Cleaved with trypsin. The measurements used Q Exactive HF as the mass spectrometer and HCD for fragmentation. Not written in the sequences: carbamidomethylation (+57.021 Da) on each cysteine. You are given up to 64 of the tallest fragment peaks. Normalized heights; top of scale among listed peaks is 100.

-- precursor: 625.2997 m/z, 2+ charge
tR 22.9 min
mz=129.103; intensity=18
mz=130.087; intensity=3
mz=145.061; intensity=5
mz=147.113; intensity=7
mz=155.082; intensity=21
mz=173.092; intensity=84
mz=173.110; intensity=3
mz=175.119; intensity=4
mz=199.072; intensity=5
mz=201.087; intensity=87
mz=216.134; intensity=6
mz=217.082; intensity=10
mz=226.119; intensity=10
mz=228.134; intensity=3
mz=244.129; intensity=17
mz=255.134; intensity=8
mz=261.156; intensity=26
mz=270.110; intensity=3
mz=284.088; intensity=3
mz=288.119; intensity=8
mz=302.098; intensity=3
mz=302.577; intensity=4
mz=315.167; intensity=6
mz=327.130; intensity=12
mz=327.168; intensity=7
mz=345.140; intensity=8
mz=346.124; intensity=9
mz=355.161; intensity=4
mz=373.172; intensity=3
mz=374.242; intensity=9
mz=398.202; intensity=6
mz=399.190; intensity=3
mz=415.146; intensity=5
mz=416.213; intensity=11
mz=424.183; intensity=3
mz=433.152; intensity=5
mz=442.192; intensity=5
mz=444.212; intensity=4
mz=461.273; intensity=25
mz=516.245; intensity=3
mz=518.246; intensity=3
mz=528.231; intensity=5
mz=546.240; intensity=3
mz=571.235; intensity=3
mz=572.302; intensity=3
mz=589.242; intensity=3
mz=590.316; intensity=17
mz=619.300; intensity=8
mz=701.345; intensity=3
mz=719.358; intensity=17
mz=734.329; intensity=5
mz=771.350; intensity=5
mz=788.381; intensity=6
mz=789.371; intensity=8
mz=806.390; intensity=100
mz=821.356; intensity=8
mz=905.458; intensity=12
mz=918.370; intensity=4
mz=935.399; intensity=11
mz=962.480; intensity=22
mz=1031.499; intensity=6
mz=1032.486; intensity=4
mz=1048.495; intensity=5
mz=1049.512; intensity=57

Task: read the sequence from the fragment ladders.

For the precursor at m/z 625.2997 in charge state 2+, the neutral mass is 1248.585 Da.

y series (read from the C-terminus; start 19.018, water plus a proton):
y1 147.113: +128.095 = K
y2 261.156: +114.043 = N
y3 374.242: +113.086 = L/I
y4 461.273: +87.031 = S
y5 590.316: +129.043 = E
y6 719.358: +129.042 = E
y7 806.390: +87.032 = S
y8 905.458: +99.068 = V
y9 962.480: +57.022 = G
y10 1049.512: +87.032 = S
From the last y ion up to MH+: 200.08 = tentatively A + E, order unknown

b fragments, read from the N-terminus, starting with one proton (1.007):
b2 201.087: +200.080 = tentatively A + E, order unknown
b3 288.119: +87.032 = S
b4 345.140: +57.021 = G
b5 444.212: +99.072 = V

The steps fix [200.080]SGVSEESLNK, where a mass stands for residues that they leave open. I and L are not distinguished.

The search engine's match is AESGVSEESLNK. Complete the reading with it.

- AE: calculated 200.080, observed 200.080
Its calculated mass is 1248.583 Da, and the precursor gives 1248.585.

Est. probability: 99%
Assignments:
* 129.10 = y1-H2O
* 130.09 = y1-NH3
* 145.06 = int(SG)
* 147.11 = y1
* 173.09 = a2
* 199.07 = int(ES-H2O)
* 201.09 = b2
* 217.08 = int(ES)
* 228.13 = int(LN)
* 244.13 = y2-NH3
* 261.16 = y2
* 270.11 = b3-H2O
* 288.12 = b3
* 315.17 = int(SLN)
* 327.13 = b4-H2O
* 345.14 = b4
* 346.12 = int(SEE)
* 373.17 = int(ESGV)
* 374.24 = y3
* 416.21 = a5
* 444.21 = b5
* 461.27 = y4
* 572.30 = y5-H2O
* 590.32 = y5
* 701.35 = y6-H2O
* 719.36 = y6
* 788.38 = y7-H2O
* 789.37 = y7-NH3
* 806.39 = y7
* 905.46 = y8
* 962.48 = y9
* 1031.50 = y10-H2O
* 1032.49 = y10-NH3
* 1049.51 = y10